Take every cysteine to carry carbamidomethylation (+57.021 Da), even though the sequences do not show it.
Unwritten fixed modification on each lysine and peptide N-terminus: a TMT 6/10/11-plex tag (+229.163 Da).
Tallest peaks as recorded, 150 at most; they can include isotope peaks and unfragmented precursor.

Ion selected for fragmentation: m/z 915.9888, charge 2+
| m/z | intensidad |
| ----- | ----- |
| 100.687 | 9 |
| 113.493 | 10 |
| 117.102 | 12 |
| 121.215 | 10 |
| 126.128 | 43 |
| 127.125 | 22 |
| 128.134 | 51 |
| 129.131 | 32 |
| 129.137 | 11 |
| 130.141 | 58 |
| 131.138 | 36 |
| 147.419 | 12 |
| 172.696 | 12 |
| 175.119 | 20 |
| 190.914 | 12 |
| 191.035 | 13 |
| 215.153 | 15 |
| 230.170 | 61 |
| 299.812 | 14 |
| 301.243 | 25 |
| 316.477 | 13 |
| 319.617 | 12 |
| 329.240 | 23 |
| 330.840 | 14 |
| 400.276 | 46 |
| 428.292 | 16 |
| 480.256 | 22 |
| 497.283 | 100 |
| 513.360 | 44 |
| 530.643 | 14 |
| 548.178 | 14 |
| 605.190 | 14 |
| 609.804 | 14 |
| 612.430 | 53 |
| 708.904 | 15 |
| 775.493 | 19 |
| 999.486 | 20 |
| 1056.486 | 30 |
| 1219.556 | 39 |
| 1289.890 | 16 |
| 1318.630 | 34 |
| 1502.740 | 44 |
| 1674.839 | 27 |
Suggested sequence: VALVYGQMNEPPGAR
Confidence in the match: 99%
Explained intensity: 72%
Peak labels: 175.119: y_1; 497.283: y_5; 1056.486: y_10; 1219.556: y_11; 1318.630: y_12; 1502.740: y_14; 329.240: b_1; 400.276: b_2; 513.360: b_3; 612.430: b_4; 775.493: b_5; 480.256: y_5-NH3; 301.243: a_1; 230.170: whole tag; 126.128: reporter ion; 127.125: reporter ion; 128.134: reporter ion; 129.131: reporter ion; 129.137: reporter ion; 130.141: reporter ion; 131.138: reporter ion

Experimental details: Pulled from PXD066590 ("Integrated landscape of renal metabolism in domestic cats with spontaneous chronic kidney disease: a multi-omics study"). Sample organism: Felis catus. The sample: material: kidney medulla. Protein digestion was performed with trypsin. Instrument for these spectra: Orbitrap Fusion Lumos.